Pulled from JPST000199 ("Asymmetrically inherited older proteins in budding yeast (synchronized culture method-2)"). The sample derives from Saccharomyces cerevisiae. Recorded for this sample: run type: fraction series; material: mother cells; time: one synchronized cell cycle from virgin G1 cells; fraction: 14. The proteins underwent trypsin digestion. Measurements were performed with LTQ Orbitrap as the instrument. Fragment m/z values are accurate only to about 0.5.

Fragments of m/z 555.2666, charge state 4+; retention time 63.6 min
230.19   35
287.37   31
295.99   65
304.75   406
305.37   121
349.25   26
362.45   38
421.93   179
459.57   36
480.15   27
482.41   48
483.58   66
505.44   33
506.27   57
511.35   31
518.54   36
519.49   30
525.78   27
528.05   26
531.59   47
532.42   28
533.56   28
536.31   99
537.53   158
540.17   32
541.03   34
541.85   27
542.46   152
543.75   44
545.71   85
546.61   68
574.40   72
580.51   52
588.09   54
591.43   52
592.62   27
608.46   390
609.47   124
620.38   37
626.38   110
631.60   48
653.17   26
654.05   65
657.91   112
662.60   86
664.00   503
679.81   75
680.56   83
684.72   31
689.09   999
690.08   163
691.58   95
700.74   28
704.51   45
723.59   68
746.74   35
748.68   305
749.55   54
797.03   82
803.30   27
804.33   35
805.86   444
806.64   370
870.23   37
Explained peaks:
- 230.19: b2
- 421.93: y7^2+
- 480.15: b4
- 626.38: y15^3+
- 664.00: y16^3+
- 689.09: b11^2+
Candidates:
1) TQIHSHFC(cam)YSDLDPNHIK(+6) | 0.95
PTMs: carbamidomethylation on C8 and a heavy SILAC label on K18
Formula: C91[13C]6H142N28O30S
Backbone bonds with an ion: 4 of 17
Organism: Saccharomyces cerevisiae
Precursor neutral mass: 2217.037 Da
Residues the ladder does not order: T1-Q2, S5-D11, L12-K18